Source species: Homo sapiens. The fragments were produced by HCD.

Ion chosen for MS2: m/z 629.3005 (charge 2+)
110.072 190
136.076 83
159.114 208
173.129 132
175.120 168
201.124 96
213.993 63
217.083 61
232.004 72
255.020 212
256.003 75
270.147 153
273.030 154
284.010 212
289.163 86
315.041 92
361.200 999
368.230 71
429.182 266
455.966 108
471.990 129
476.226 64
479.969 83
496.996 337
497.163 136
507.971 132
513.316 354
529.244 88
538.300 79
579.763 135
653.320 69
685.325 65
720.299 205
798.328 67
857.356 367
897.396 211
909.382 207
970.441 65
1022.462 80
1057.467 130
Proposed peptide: VTSLHEDDWR (99%)
Monoisotopic mass: 1256.5786 Da
Intensity explained: 54%
Cleavages seen: 8 of 9
Source protein: Lipolysis-stimulated lipoprotein receptor (LSR, Q86X29)
Taxon: Homo sapiens
Neutral mass: 1256.586 Da
Residues the ladder does not order: E6-D7
Labelled peaks: 110.072: immonium H, 173.129: a2, 175.120: y1, 201.124: b2, 270.147: b3-H2O, 361.200: y2, 429.182: y6²⁺, 476.226: y3, 497.163: internal HEDD, 529.244: y8²⁺, 538.300: b5, 579.763: y9²⁺, 720.299: y5, 857.356: y6, 897.396: b8, 970.441: y7, 1057.467: y8